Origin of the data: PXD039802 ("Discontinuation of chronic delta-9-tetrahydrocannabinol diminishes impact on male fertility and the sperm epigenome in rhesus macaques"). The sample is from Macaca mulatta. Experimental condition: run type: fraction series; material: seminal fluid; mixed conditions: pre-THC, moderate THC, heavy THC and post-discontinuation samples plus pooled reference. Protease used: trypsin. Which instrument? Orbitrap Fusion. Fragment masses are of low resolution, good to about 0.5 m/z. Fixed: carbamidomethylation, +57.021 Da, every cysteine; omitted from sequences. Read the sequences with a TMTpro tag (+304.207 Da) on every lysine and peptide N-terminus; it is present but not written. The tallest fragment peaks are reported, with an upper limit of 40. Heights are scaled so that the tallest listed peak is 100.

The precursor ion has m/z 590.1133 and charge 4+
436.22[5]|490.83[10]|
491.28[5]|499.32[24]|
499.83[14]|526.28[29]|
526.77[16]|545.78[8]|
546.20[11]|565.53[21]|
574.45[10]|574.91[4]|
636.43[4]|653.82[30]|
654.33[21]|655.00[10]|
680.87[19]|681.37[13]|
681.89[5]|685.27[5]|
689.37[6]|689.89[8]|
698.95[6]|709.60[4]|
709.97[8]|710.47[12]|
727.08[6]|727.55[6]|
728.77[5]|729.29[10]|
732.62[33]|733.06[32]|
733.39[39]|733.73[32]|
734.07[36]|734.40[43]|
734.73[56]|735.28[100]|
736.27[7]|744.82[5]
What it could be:
* KNEAPPDNKK 95%
PTMs: only the fixed ones | Elemental formula: C80[13C]28H181N19[15N]8O29 | Monoisotopic mass: 2356.4221 Da | Matched intensity: 15% | Bond coverage: 4 of 9 | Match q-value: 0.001 | Measured neutral mass: 2356.424 Da | Order taken from the database: K1-E3, P6-D7, N8-K10
Labelled peaks: y3++ (499.32); y6++ (653.82); y7++ (689.89); b3++ (490.83); b4++ (526.28); b5++ (574.91); a1+ (709.60)